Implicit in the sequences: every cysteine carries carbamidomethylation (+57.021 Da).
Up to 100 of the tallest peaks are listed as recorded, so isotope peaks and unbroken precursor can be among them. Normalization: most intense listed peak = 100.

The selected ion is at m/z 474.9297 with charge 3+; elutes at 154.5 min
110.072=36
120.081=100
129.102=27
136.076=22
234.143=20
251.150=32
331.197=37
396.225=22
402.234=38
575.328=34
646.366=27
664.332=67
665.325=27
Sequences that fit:
- HIPLNALFDAPSK (prob. 0.99)
PTMs: none; Molecular formula: C66H103N17O18; Precursor mass error: +0.4 ppm; Backbone bonds with an ion: 7 of 12; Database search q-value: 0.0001; Source protein: L-lactate dehydrogenase (THAPSDRAFT_3353, B8BXJ5); Protein positions: 16-28; Observed mass: 1421.767 Da; Order taken from the database: H1-I2, P3-N5, F8-D9, S12-K13
Fragment annotation: 110.072 is imm. H | 120.081 is imm. F | 129.102 is y1-H2O | 234.143 is y2 | 251.150 is b2 | 331.197 is y3 | 396.225 is int. PLNA | 402.234 is y4 | 575.328 is b5 | 646.366 is b6 | 664.332 is y6

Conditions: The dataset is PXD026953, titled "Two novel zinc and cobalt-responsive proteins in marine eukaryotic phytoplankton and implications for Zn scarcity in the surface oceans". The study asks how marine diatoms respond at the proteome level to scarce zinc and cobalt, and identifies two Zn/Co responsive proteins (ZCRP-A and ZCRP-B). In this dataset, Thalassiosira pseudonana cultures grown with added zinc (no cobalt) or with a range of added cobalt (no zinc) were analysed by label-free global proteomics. Recorded for this sample: organism: Thalassiosira pseudonana; strain: CCMP1335; material: whole cells; treatment: zinc added (no cobalt); time: log phase; medium: EDTA-buffered trace metal seawater medium. The digestion used trypsin. The data come from Q Exactive.